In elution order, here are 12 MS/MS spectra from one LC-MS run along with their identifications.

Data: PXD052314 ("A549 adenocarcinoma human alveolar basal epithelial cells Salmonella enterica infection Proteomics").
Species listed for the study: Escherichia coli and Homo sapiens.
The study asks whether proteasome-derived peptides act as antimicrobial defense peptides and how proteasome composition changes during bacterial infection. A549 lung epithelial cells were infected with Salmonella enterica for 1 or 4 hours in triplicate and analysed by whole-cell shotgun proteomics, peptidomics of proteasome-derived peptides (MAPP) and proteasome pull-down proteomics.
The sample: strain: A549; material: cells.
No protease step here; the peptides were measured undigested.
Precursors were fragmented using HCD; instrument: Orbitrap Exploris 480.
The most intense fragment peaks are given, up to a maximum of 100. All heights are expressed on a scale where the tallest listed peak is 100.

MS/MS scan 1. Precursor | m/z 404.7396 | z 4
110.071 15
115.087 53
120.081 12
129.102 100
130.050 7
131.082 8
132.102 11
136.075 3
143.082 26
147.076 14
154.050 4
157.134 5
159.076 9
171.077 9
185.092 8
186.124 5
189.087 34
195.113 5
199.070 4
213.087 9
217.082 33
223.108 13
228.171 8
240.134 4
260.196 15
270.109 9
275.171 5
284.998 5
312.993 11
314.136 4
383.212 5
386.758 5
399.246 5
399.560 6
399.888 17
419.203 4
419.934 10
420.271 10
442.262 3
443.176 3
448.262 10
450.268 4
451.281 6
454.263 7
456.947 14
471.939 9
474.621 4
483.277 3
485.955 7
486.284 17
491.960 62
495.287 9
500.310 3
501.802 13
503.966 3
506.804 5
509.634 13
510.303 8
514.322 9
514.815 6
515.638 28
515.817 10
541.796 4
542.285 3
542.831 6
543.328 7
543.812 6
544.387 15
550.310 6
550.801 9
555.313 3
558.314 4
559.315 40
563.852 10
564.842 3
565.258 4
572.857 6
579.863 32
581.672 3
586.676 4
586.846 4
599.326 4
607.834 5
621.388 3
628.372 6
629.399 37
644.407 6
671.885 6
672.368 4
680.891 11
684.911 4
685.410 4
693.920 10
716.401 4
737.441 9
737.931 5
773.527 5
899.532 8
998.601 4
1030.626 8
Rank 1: AASEVKEQTKGKVKL (confidence 99%)
Cleavages seen: 10 of 14
Labelled peaks: 115.09: a2; 132.10: y1; 143.08: b2; 260.20: y2; 419.93: y11(3+); 420.27: y11(3+) 13C; 491.96: y13(3+); 515.64: y14(3+); 515.82: y9(2+); 544.39: y5; 579.86: y10(2+); 629.40: y11(2+); 684.91: y12-H2O(2+); 685.41: y12-NH3(2+); 693.92: y12(2+); 737.44: y13(2+); 773.53: y7; 1030.63: y9

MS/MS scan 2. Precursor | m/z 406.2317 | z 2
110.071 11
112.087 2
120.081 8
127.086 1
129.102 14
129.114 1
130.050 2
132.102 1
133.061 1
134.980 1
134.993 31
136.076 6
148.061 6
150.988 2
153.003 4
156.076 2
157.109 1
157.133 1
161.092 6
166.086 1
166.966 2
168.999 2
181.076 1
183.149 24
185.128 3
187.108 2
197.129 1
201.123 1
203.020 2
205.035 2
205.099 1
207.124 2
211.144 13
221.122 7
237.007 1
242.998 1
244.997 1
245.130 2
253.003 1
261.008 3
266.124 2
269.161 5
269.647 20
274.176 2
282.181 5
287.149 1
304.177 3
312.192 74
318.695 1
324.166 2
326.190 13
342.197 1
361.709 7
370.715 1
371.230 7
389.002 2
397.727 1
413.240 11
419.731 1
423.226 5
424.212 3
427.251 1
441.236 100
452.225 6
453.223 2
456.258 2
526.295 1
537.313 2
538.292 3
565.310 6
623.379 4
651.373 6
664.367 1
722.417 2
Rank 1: RFHPLAA (confidence 85%); or something else (confidence 15%)
Cleavages seen: 5 of 6
Labelled peaks: 110.07: immonium H; 112.09: immonium R-NH3; 120.08: immonium F; 129.11: a1; 157.13: int LA-CO; 161.09: y2; 183.15: int PL-CO; 185.13: int LA; 211.14: int PL; 269.65: b4(2+); 274.18: y3; 282.18: int PLA; 287.15: b2-NH3; 304.18: b2; 326.19: b5(2+); 361.71: b6(2+); 371.23: y4; 413.24: a3; 423.23: b3-H2O; 424.21: b3-NH3; 441.24: b3; 538.29: b4; 623.38: a5; 651.37: b5; 722.42: b6

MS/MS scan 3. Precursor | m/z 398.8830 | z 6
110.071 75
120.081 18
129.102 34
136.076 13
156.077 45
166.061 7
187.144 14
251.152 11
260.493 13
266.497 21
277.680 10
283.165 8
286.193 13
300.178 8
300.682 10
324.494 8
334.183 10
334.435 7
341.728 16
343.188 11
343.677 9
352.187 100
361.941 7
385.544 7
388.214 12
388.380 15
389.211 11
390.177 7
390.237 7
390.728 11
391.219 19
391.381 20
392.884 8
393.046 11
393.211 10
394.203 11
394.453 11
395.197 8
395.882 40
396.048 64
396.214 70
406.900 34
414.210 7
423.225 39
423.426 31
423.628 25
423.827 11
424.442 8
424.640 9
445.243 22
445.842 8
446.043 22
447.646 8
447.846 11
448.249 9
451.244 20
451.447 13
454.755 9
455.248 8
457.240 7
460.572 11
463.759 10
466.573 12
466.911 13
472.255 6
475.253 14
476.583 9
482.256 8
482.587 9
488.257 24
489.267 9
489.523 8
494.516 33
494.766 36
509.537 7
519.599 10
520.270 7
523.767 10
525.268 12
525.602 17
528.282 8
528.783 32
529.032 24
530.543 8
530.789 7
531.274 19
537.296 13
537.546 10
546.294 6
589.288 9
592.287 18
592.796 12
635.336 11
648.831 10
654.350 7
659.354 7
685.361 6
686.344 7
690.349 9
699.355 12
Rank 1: RIRQKDEEDKARFRGIFSH (confidence 99%)
Cleavages seen: 9 of 18
Labelled peaks: 110.07: immonium H; 120.08: immonium F; 156.08: y1; 266.50: b6(3+); 277.68: b4(2+); 341.73: b5(2+); 390.18: y3; 390.24: b6-H2O(2+); 390.73: b6-NH3(2+); 395.88: precursor-H2O(6+); 396.05: precursor-NH3(6+); 396.21: precursor-NH3(6+) 13C; 406.90: y10(3+); 423.23: y7-H2O(2+); 445.24: y11(3+); 454.76: b7-H2O(2+); 455.25: b7-NH3(2+); 457.24: b11(3+); 463.76: b7(2+); 488.26: y12(3+); 528.28: b8(2+); 531.27: y13(3+); 685.36: b11(2+); 699.36: y6-NH3

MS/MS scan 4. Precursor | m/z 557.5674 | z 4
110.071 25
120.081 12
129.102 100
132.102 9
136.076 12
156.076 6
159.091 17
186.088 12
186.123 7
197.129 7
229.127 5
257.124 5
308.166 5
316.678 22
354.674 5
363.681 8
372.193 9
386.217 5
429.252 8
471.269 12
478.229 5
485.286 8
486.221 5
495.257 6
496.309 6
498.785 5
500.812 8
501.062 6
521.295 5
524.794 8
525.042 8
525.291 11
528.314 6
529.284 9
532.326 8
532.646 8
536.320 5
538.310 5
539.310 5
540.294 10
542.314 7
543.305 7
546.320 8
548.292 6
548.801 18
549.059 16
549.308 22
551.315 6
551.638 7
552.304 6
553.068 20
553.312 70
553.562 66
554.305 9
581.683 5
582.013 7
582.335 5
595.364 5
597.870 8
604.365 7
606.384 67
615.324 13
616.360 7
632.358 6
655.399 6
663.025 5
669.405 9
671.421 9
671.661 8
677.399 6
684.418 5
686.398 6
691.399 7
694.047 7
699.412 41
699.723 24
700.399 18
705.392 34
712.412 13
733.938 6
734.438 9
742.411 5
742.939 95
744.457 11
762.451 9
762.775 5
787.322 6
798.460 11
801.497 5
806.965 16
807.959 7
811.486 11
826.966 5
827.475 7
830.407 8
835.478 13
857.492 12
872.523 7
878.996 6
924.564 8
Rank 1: RKGESGQSWPRLTKERAKL (confidence 90%)
Cleavages seen: 8 of 18
Labelled peaks: 132.10: y1; 159.09: immonium W; 308.17: b6(2+); 363.68: b7-NH3(2+); 372.19: b7(2+); 471.27: b4; 485.29: int KERA; 495.26: b13(3+); 538.31: y13(3+); 540.29: b5-H2O; 553.07: precursor-H2O(4+); 553.31: precursor-NH3(4+); 553.56: precursor-NH3(4+) 13C; 597.87: y10-NH3(2+); 606.38: y10(2+); 615.32: b6; 699.41: y11(2+); 733.94: y12-H2O(2+); 734.44: y12-NH3(2+); 742.94: y12(2+); 798.46: y13-NH3(2+); 806.97: y13(2+); 826.97: y14-NH3(2+); 830.41: b8; 835.48: y14(2+); 879.00: y15(2+)

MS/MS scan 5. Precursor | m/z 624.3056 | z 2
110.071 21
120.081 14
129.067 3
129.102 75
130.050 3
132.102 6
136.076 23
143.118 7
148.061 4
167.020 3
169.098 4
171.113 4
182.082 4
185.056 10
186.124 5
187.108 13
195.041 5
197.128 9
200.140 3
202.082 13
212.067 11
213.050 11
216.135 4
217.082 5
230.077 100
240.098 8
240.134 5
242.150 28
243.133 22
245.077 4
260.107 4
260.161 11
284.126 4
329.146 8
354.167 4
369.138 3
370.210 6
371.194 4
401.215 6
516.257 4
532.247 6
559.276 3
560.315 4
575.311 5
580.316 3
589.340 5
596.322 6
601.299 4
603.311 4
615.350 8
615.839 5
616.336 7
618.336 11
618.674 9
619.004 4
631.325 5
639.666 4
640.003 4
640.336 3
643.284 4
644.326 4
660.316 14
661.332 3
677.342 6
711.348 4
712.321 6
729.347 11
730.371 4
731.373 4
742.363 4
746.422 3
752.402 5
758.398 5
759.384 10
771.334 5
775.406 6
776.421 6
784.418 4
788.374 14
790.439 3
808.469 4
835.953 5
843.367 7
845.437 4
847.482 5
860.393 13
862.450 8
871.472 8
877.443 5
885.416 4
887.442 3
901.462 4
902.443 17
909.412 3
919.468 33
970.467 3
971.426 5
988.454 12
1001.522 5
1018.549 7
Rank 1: DNVGSKQMQQI (confidence 99%)
Cleavages seen: 9 of 10
Labelled peaks: 132.10: y1; 202.08: a2; 212.07: b2-H2O; 213.05: b2-NH3; 230.08: b2; 242.15: y2-H2O; 243.13: y2-NH3; 260.16: y2; 329.15: b3; 369.14: b4-NH3; 370.21: y3-H2O; 371.19: y3-NH3; 401.22: int GSKQ; 516.26: int KQMQ; 601.30: b6; 711.35: b7-H2O; 712.32: b7-NH3; 729.35: b7; 775.41: y6; 843.37: b8-NH3; 860.39: b8; 862.45: y7; 901.46: y8-H2O; 902.44: y8-NH3; 919.47: y8; 971.43: b9-NH3; 988.45: b9; 1001.52: y9-NH3; 1018.55: y9

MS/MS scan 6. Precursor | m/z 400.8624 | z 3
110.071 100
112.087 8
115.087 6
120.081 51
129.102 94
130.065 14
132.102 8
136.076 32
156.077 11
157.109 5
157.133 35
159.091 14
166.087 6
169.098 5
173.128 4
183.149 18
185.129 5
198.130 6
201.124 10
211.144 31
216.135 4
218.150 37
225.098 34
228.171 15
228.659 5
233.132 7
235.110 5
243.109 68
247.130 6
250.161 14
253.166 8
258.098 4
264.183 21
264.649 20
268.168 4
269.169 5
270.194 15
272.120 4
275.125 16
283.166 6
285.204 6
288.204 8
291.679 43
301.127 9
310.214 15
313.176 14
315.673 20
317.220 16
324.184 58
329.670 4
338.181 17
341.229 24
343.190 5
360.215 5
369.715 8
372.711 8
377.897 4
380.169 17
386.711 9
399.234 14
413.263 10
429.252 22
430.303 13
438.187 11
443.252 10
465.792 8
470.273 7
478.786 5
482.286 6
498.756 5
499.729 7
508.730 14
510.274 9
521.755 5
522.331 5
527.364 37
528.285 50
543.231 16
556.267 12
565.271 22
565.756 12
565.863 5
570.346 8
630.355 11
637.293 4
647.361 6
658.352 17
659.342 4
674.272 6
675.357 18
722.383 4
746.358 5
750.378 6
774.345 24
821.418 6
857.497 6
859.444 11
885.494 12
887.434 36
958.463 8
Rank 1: ALRWMYHHS (confidence 99%)
Cleavages seen: 7 of 8
Labelled peaks: 110.07: immonium H; 112.09: immonium R-NH3; 136.08: immonium Y; 157.13: a2; 159.09: immonium W; 185.13: b2; 225.10: y2-H2O; 243.11: y2; 272.12: y4(2+); 341.23: b3; 380.17: y3; 438.19: int YHH; 499.73: y7-H2O(2+); 508.73: y7(2+); 510.27: b4-NH3; 543.23: y4; 556.27: y8-H2O(2+); 565.27: y8(2+); 630.36: a5; 637.29: int RWMY; 658.35: b5; 674.27: y5; 821.42: b6; 958.46: b7

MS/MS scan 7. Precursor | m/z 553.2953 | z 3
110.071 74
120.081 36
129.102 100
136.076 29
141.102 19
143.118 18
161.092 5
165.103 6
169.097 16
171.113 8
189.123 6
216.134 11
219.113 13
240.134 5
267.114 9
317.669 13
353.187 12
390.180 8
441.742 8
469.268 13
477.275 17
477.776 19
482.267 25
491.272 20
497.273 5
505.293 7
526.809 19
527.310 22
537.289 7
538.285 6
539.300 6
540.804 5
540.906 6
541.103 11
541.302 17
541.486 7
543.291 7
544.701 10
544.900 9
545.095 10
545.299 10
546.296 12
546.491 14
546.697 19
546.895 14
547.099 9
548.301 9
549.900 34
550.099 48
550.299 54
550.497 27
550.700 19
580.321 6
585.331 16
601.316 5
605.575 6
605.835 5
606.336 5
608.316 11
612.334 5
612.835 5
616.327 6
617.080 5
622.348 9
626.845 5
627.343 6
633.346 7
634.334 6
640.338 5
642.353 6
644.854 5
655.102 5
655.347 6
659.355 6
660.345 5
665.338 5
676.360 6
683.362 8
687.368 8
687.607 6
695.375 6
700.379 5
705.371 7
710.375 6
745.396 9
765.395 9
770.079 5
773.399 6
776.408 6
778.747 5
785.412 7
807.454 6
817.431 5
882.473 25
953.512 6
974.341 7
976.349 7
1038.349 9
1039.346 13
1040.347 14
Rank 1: APAVTQHAPYFKGTAV (confidence 99%)
Cleavages seen: 8 of 15
Labelled peaks: 110.07: immonium H; 120.08: immonium F; 136.08: immonium Y; 141.10: a2; 169.10: b2; 171.11: y2-H2O; 189.12: y2; 240.13: b3; 353.19: b7(2+); 441.74: y8(2+); 497.27: int PAVTQ; 550.30: b6-H2O; 622.35: y6; 634.33: int PAVTQH; 660.35: y12(2+); 687.37: b7-H2O; 705.37: b7; 745.40: y14(2+); 776.41: b8; 785.41: y7; 882.47: y8; 953.51: y9

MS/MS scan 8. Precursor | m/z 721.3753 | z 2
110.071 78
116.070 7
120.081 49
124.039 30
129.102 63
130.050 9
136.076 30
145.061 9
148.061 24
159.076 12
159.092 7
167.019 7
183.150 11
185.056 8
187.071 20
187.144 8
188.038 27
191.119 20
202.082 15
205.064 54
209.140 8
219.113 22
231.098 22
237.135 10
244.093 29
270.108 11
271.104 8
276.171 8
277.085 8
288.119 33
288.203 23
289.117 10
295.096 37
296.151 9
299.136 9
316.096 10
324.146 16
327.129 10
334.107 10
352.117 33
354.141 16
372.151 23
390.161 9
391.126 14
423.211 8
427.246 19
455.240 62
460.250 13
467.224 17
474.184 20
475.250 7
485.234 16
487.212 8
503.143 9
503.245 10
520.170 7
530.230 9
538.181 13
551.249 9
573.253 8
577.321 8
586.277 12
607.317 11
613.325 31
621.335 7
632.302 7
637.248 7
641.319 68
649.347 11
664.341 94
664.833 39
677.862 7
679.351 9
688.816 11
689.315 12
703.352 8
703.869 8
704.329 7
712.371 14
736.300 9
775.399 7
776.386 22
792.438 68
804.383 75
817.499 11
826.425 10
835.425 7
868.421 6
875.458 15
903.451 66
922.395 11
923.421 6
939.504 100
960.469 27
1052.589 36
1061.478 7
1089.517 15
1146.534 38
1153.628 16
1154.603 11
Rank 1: SGGSTLFKGFGDRL (confidence 99%)
Cleavages seen: 11 of 13
Labelled peaks: 120.08: immonium F; 145.06: b2; 202.08: b3; 271.10: b4-H2O; 288.20: y2; 289.12: b4; 372.15: b5-H2O; 390.16: b5; 460.25: y4; 475.25: a6; 485.23: b6-H2O; 503.25: b6; 577.32: y10(2+); 607.32: y5; 632.30: b7-H2O; 649.35: y12(2+); 664.34: y6; 677.86: y13(2+); 712.37: precursor-H2O(2+); 775.40: y7-NH3; 792.44: y7; 835.43: b9; 939.50: y8; 1052.59: y9; 1153.63: y10

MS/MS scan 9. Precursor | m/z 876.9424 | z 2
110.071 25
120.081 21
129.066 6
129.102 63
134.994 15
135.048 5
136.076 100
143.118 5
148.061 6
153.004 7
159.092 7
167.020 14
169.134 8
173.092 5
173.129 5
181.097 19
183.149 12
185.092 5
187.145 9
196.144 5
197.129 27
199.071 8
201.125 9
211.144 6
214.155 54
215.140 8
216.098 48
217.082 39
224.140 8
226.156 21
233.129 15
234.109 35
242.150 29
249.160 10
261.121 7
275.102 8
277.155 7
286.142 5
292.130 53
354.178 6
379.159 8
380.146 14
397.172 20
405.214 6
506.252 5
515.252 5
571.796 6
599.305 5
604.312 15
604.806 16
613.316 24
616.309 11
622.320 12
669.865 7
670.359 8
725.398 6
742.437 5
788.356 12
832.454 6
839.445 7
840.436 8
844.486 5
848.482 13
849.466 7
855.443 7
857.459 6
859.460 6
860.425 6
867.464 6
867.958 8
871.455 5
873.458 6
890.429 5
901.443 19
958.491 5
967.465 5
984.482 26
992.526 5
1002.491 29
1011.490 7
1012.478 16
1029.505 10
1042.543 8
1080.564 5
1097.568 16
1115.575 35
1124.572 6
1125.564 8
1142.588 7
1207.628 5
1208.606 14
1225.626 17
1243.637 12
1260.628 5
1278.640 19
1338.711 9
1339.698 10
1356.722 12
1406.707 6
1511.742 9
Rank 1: QLPKFQDGDLTLYQS (confidence 99%)
Cleavages seen: 7 of 14
Labelled peaks: 120.08: immonium F; 136.08: immonium Y; 183.15: int LP-CO; 187.15: int LT-CO; 197.13: int LT-H2O; 211.14: int LP; 214.16: a2; 215.14: int LT; 216.10: y2-H2O; 217.08: y2-NH3; 224.14: b2-H2O; 226.16: int PK; 234.11: y2; 242.15: b2; 249.16: int LY-CO; 277.16: int LY; 286.14: int GDL; 292.13: int YQ; 379.16: y3-H2O; 380.15: y3-NH3; 397.17: y3; 405.21: int LYQ; 506.25: b9-H2O(2+); 515.25: b9(2+); 571.80: b10(2+); 613.32: b11-H2O(2+); 616.31: int PKFQD; 622.32: b11(2+); 669.87: b12-H2O(2+); 725.40: b6-NH3; 839.45: b7-H2O; 840.44: b7-NH3; 857.46: b7; 1011.49: b9-H2O; 1012.48: b9-NH3; 1029.51: b9; 1124.57: b10-H2O; 1125.56: b10-NH3; 1142.59: b10; 1225.63: b11-H2O; 1243.64: b11; 1338.71: b12-H2O; 1339.70: b12-NH3; 1356.72: b12; 1511.74: y13

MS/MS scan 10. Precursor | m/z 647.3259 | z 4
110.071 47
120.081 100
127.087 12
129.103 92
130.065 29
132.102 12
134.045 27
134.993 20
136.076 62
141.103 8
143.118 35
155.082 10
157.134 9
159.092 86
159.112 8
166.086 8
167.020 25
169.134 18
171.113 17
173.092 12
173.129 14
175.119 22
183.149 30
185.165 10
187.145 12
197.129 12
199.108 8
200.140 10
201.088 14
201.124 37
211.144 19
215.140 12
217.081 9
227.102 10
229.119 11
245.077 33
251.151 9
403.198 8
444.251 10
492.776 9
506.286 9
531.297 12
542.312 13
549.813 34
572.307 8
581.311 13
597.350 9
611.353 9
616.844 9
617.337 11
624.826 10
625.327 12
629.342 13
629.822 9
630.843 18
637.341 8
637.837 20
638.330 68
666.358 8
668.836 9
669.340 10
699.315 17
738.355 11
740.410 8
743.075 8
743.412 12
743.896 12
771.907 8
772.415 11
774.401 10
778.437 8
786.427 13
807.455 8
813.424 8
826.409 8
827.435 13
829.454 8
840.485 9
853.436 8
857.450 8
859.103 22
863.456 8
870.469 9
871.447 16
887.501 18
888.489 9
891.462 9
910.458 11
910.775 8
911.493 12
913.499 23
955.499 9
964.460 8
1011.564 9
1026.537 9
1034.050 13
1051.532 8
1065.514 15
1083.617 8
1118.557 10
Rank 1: HLYRGIFPVLCKDPVQEAWAED (confidence 90%)
Cleavages seen: 7 of 21
Labelled peaks: 110.07: immonium H; 120.08: immonium F; 134.05: y1; 136.08: immonium Y; 159.09: immonium W; 245.08: y2-H2O; 251.15: b2; 444.25: b7(2+); 492.78: b8(2+); 542.31: b9(2+); 771.91: b13(2+); 772.42: b13(2+) 13C; 870.47: b7-NH3; 887.50: b7; 1034.05: b18(2+); 1083.62: b9

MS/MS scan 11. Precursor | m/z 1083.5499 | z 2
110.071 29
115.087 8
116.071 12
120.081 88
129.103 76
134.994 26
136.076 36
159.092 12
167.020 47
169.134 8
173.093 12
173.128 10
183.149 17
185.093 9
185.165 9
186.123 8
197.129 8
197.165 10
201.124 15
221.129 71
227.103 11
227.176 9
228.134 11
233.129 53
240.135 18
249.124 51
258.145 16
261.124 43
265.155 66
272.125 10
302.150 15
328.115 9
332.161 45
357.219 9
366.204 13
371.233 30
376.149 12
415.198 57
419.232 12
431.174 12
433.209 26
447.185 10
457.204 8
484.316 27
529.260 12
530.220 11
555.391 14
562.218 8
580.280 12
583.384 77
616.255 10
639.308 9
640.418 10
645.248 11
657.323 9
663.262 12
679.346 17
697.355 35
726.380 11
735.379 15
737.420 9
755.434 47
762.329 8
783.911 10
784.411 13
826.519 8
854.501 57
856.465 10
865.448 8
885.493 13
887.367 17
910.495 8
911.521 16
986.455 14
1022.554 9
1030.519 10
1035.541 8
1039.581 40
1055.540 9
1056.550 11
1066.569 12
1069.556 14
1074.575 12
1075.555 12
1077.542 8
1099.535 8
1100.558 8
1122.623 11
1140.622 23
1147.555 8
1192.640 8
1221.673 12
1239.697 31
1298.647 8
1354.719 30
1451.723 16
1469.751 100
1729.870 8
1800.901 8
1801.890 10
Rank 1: KEILVGDVGQTVDDPYATFV (confidence 99%)
Cleavages seen: 16 of 19
Labelled peaks: 120.08: immonium F; 136.08: immonium Y; 173.09: int AT; 173.13: int TV-CO; 201.12: int TV; 221.13: int TF-CO; 227.18: int IL; 233.13: int PY-CO; 240.14: b2-H2O; 249.12: int TF; 258.15: b2; 261.12: int PY; 265.16: y2; 272.13: int VGD; 328.12: int DDP; 332.16: int PYA; 366.20: y3; 371.23: b3; 376.15: int DPY; 419.23: y4-H2O; 433.21: int PYAT; 447.19: int DPYA; 484.32: b4; 555.39: a5; 580.28: int PYATF; 583.38: b5; 679.35: y6-H2O; 697.36: y6; 726.38: b14-H2O(2+); 735.38: b14(2+); 737.42: b7-H2O; 755.43: b7; 783.91: b15(2+); 784.41: b15(2+) 13C; 854.50: b8; 865.45: b16(2+); 911.52: b9; 1022.55: b10-NH3; 1039.58: b10; 1122.62: b11-H2O; 1140.62: b11; 1221.67: b12-H2O; 1239.70: b12; 1354.72: b13; 1451.72: b14-H2O; 1469.75: b14; 1729.87: b16; 1800.90: b17; 1801.89: b17 13C

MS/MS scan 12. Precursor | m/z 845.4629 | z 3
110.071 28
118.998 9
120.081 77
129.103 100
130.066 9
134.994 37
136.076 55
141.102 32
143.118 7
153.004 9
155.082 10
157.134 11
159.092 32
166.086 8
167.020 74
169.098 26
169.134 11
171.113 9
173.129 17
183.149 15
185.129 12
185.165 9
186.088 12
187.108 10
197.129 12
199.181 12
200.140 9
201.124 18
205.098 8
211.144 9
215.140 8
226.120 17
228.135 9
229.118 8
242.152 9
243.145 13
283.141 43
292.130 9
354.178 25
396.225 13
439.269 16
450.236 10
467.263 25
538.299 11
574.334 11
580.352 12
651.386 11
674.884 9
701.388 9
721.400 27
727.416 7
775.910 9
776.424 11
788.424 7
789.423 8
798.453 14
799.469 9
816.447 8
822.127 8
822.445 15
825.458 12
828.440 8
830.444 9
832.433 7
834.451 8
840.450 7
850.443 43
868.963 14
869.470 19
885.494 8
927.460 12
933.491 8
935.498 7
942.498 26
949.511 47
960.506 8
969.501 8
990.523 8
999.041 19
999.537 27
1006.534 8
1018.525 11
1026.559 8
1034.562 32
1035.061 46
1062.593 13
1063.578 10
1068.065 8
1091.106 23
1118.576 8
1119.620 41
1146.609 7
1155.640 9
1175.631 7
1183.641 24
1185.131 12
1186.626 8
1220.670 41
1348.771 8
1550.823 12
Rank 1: APGQLALFSVSDKTGLVEFARNLT (confidence 99%)
Cleavages seen: 17 of 23
Labelled peaks: 120.08: immonium F; 141.10: a2; 143.12: int GL-CO; 155.08: int PG; 157.13: int LA-CO; 169.10: b2; 171.11: int GL; 185.13: int LA; 186.09: int GQ; 187.11: int SV; 200.14: int NL-CO; 201.12: int VE-CO; 215.14: y2-H2O; 226.12: b3; 228.14: int NL; 229.12: int VE; 242.15: int QL; 243.15: y4-H2O(2+); 283.14: int PGQ; 354.18: b4; 396.23: int PGQL; 439.27: a5; 450.24: b5-NH3; 467.26: b5; 538.30: b6; 574.33: y5; 651.39: b7; 674.88: y12(2+); 721.40: y6; 775.91: y14(2+); 798.45: b8; 816.45: y15-H2O(2+); 825.46: y15(2+); 832.43: y7-H2O; 834.45: b17-NH3(2+); 850.44: y7; 868.96: y16(2+); 869.47: y16(2+) 13C; 885.49: b9; 933.49: y17-H2O(2+); 942.50: y17(2+); 949.51: y8; 990.52: y18-NH3(2+); 999.04: y18(2+); 999.54: y18(2+) 13C; 1034.56: y19(2+); 1035.06: y19(2+) 13C; 1062.59: y9; 1091.11: y20(2+); 1119.62: y10; 1146.61: y21-NH3(2+); 1183.64: y22(2+); 1186.63: b12; 1220.67: y11; 1348.77: y12; 1550.82: y14